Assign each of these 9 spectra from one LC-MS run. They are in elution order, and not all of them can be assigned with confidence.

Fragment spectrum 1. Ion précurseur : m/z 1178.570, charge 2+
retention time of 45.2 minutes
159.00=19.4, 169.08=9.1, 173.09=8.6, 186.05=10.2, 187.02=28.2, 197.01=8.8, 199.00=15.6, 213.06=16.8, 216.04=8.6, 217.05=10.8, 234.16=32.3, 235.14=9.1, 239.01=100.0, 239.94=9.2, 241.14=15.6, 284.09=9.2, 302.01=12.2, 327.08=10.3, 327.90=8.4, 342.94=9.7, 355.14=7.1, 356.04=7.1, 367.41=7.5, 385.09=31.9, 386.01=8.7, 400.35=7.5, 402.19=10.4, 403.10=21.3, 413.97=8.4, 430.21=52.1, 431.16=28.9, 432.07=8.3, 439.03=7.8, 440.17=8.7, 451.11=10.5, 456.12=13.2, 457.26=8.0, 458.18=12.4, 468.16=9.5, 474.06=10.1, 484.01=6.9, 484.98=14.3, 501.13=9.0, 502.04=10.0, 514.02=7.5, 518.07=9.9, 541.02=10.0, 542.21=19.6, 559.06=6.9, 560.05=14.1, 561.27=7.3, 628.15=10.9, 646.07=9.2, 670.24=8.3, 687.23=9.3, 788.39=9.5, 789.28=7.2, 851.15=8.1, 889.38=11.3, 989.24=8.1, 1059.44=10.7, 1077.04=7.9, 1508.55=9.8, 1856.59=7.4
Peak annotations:
234.16 → y2 +SK
430.21 → y4 +PV
788.39 → y7 +TKE
889.38 → y8 +T
646.07 → y12^2+
187.02 → b2 +GQ(deam)
302.01 → b3 +D
403.10 → b4 +T
502.04 → b5 +V
559.06 → b6 +G
687.23 → b7 +Q
216.04 → y2-H2O
217.05 → y2-NH3
169.08 → b2-H2O
284.09 → b3-H2O
385.09 → b4-H2O
484.01 → b5-H2O
670.24 → b7-NH3
159.00 → a2
542.21 → b6-NH3 or y5-NH3
Top hit: GQ(deam)DTVGQYSETNSVTTKEPVSK - high
Theoretical neutral mass: 2355.1078 Da; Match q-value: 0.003

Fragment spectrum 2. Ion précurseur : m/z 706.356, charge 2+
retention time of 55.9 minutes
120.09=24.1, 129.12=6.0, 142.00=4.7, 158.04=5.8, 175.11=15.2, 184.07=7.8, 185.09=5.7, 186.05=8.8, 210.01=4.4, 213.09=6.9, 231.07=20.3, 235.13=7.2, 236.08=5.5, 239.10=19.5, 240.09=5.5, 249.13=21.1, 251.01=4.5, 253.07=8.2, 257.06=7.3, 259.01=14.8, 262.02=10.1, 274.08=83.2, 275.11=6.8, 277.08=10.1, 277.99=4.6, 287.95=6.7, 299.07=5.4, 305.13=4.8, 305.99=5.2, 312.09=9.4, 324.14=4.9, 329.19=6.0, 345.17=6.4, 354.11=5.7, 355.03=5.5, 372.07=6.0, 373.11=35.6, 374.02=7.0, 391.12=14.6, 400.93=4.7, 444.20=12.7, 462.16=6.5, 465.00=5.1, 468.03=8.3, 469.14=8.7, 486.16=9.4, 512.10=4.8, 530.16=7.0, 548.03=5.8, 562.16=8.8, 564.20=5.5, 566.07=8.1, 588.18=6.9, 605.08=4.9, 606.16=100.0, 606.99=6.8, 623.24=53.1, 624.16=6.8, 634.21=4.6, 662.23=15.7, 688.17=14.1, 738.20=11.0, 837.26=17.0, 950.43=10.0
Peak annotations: none
Top hit: unassigned

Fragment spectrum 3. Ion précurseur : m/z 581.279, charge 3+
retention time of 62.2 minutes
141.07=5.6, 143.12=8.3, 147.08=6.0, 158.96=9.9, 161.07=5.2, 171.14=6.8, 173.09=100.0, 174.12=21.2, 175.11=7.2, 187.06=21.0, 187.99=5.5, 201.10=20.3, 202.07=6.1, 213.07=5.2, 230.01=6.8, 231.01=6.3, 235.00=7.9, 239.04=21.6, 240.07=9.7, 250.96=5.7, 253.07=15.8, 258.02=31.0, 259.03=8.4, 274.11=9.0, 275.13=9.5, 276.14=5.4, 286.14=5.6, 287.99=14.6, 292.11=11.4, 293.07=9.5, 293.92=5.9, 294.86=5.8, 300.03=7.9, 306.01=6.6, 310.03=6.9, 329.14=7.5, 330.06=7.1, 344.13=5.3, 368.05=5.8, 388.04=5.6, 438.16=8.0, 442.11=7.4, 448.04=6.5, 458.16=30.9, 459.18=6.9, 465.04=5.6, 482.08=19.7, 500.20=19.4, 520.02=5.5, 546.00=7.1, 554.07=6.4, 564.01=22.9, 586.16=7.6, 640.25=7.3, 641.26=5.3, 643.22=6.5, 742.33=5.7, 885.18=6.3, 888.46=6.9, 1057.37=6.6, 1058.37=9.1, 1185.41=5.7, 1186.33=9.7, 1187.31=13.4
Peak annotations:
147.08 → y1 +K
275.13 → y2 +K
438.16 → y3 +Y
640.25 → y5 +SD
1185.41 → y10
201.10 → b2 +SL
458.16 → b5 +ADA
258.02 → y2-NH3
173.09 → a2
459.18 → b5 iso1
Top hit: SLADAVEATEN(deam)SDYKK - very low

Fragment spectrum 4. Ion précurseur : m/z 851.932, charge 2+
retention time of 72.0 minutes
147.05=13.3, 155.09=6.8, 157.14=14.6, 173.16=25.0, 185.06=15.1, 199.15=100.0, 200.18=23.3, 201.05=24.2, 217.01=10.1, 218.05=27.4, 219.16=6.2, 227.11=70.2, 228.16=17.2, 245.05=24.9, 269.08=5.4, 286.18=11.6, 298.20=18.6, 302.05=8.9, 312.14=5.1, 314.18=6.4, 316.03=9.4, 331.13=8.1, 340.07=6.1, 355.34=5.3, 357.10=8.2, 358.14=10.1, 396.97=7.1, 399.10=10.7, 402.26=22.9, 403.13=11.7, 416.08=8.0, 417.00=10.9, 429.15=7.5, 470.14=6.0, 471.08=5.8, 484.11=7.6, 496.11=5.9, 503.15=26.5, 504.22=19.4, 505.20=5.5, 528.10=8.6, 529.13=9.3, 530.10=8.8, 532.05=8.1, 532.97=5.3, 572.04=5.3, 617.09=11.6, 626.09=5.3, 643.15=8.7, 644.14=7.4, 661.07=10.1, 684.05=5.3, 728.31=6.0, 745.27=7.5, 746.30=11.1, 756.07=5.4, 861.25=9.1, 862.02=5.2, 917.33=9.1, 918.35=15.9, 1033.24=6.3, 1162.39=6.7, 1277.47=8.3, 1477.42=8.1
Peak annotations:
147.05 → y1 +K
218.05 → y2 +A
331.13 → y3 +L
402.26 → y4 +A
503.15 → y5 +T
745.27 → y7 +EI
917.33 → y9 +GN(deam)
227.11 → b2 +IL
298.20 → b3 +A
201.05 → y2-NH3
314.18 → y3-NH3
728.31 → y7-NH3
199.15 → a2
Top hit: ILAEDEDGN(deam)EITALAK - moderate

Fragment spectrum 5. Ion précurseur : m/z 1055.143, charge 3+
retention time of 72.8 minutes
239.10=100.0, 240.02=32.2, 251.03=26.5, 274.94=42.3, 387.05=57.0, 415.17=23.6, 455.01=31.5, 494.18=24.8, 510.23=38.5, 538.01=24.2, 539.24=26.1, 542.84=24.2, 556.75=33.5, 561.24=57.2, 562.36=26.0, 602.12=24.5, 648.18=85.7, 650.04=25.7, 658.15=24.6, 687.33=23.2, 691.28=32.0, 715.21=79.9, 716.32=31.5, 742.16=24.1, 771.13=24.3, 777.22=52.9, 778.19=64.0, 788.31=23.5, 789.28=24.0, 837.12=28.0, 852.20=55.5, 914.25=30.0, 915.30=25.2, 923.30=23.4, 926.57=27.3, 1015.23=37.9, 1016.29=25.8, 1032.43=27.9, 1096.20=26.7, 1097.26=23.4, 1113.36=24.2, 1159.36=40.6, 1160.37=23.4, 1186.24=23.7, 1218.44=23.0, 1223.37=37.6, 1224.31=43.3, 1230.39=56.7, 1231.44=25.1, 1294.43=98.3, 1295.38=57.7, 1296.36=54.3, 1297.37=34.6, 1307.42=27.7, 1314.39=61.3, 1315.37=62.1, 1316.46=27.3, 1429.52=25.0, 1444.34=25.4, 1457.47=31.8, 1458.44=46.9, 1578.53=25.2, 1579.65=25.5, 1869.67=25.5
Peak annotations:
274.94 → y3 +GAK
561.24 → y6 +TGQ
777.22 → y8 +SE
914.25 → y9 +H
1015.23 → y10 +T
1314.39 → y13 +PSD
658.15 → y13^2+
788.31 → y15^2+ +FL
771.13 → y22^3+
1096.20 → b10
648.18 → b12^2+ +QA
1458.44 → b13 +Y
1113.36 → y11-NH3
1224.31 → b11 or y23^2+
562.36 → y6 iso1
1016.29 → y10 iso1
1097.26 → b10 iso1
1315.37 → y13 iso1
Top hit: QQMTNLHAGDQAYMFLPSDTHSETGQGAK - high
Theoretical neutral mass: 3162.4135 Da; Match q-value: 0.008

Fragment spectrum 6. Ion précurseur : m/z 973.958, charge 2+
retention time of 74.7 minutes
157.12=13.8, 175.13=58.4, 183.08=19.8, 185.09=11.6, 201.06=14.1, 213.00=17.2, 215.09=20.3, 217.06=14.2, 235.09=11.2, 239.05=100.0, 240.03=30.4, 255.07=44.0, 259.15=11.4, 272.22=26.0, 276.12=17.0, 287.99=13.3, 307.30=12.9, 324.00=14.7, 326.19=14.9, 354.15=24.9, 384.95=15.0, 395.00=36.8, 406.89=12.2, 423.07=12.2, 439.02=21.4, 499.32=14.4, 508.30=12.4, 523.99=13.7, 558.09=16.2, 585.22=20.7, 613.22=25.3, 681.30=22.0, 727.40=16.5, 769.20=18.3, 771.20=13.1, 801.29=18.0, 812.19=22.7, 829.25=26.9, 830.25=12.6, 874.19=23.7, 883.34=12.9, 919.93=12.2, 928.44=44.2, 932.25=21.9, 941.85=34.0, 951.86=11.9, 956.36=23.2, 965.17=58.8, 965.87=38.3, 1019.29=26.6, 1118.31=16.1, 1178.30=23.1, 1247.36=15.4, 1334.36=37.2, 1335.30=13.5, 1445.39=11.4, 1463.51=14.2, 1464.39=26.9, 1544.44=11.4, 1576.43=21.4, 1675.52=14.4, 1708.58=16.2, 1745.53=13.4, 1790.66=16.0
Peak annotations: none
Top hit: no confident match

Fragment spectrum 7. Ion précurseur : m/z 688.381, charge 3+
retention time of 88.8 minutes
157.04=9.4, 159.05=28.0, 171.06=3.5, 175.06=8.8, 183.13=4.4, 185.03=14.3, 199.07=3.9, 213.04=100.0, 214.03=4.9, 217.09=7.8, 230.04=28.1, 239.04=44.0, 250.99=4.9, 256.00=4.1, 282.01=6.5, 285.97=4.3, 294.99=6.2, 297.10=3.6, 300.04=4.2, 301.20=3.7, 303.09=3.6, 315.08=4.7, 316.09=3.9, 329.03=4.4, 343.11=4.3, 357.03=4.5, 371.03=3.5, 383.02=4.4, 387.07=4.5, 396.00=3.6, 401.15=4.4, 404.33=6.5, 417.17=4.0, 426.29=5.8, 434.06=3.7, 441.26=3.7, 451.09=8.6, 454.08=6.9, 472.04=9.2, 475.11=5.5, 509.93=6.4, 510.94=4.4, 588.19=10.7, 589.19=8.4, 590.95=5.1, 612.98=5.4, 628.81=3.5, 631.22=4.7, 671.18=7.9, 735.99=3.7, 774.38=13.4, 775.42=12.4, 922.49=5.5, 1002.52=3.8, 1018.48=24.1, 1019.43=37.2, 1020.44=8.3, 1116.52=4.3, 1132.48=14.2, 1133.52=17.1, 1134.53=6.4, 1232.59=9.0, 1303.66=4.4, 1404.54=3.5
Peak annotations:
175.06 → y1 +R
303.09 → y2 +K
475.11 → y4 +AT
588.19 → y5 +L
774.38 → y7 +SV
1018.48 → y9 +PF
1133.52 → y10 +N(deam)
1232.59 → y11 +V
1303.66 → y12 +A
1404.54 → y13 +T
159.05 → b2 +TG
230.04 → b3 +A
343.11 → b4 +I
157.04 → y1-H2O
1116.52 → y10-NH3
213.04 → b3-NH3
315.08 → a4
631.22 → a7
1134.53 → y10 iso1
Top hit: TGAINTTTAVN(deam)PFSVLATKR - moderate

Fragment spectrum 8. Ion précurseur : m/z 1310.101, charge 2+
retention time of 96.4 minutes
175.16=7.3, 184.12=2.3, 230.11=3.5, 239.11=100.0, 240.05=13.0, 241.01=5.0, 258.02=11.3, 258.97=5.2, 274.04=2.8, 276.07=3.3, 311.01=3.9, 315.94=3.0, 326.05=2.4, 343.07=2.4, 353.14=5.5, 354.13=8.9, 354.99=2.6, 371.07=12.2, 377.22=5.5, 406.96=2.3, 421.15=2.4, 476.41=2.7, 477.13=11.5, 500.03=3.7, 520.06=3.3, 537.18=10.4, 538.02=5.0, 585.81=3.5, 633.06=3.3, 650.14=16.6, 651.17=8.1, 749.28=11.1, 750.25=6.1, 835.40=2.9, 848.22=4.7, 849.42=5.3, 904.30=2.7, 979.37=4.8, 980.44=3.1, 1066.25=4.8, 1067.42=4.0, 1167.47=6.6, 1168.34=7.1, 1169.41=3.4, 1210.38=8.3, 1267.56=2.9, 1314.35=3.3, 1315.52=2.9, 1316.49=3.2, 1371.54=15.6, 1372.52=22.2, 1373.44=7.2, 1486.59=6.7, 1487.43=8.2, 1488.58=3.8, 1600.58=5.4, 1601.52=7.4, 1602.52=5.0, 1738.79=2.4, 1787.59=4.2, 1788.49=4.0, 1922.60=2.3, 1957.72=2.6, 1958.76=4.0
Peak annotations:
175.16 → y1 +R
276.07 → y2 +T
377.22 → y3 +T
537.18 → y4 +C(cam)
650.14 → y5 +L
749.28 → y6 +V
848.22 → y7 +V
979.37 → y8 +M
1167.47 → y10 +TS
1371.54 → y12 +GF
1486.59 → y13 +N(deam)
1600.58 → y14 +N
258.02 → b2 +QE
371.07 → b3 +I
520.06 → y4-NH3
353.14 → b3-H2O
354.13 → b3-NH3
230.11 → a2
343.07 → a3
354.99 → b3-NH3 iso1
538.02 → y4 iso1
651.17 → y5 iso1
750.25 → y6 iso1
980.44 → y8 iso1
Top hit: QEIIDSM(ox)GENN(deam)GFTSMVVLC(cam)TTR - high
Theoretical neutral mass: 2618.1662 Da

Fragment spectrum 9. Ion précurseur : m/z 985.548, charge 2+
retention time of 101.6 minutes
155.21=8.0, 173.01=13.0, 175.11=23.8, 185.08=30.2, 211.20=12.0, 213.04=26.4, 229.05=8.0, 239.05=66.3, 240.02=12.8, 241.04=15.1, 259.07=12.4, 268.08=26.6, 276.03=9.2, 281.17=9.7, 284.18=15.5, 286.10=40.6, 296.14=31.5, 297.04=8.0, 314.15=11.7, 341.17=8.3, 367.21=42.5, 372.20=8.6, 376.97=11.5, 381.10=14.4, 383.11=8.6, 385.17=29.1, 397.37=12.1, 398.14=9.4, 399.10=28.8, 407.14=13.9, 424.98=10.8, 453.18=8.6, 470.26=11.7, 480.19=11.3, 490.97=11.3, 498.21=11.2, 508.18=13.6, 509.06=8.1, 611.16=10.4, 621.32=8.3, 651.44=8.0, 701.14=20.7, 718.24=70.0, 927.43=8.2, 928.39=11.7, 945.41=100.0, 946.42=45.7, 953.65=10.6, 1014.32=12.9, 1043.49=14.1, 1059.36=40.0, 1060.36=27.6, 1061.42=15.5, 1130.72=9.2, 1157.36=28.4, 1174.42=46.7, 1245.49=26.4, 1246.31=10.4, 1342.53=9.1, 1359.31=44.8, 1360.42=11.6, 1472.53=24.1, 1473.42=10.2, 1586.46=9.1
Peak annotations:
175.11 → y1 +R
276.03 → y2 +T
407.14 → y3 +M
508.18 → y4 +T
621.32 → y5 +L
718.24 → y6 +P
945.41 → y9 +GGL
1174.42 → y11 +NN(deam)
1245.49 → y12 +A
1472.53 → y14 +LN
213.04 → b2 +VL
314.15 → b3 +T
385.17 → b4 +A
498.21 → b5 +L
611.16 → b6 +L
259.07 → y2-NH3
701.14 → y6-NH3
928.39 → y9-NH3
1342.53 → y13-NH3
296.14 → b3-H2O
367.21 → b4-H2O
480.19 → b5-H2O
185.08 → a2
286.10 → a3
470.26 → a5
946.42 → y9 iso1
1246.31 → y12 iso1
1473.42 → y14 iso1
Top hit: VLTALLNANN(deam)GGLPLTMTR - high
Theoretical neutral mass: 1969.0666 Da

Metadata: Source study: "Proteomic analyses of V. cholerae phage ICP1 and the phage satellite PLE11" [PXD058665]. The study's record names Vibrio cholerae O1 biovar El Tor str. N16961 and Vibrio phage ICP1_2006_E. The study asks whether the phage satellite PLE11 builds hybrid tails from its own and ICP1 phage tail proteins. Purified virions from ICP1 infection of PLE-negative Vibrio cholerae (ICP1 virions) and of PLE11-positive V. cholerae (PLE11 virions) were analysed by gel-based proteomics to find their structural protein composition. Conditions of this sample: strain: ICP1_2006_Dha_E deltaCRISPR deltacas2-3; material: purified ICP1 virions; genotype: PLE-negative host; treatment: infection with ICP1_2006_Dha_E deltaCRISPR deltacas2-3 at MOI 2.5. Digestion was done with trypsin. Setup: Orbitrap Fusion Lumos, HCD. The fragment scans are low resolution (about ±0.5 m/z).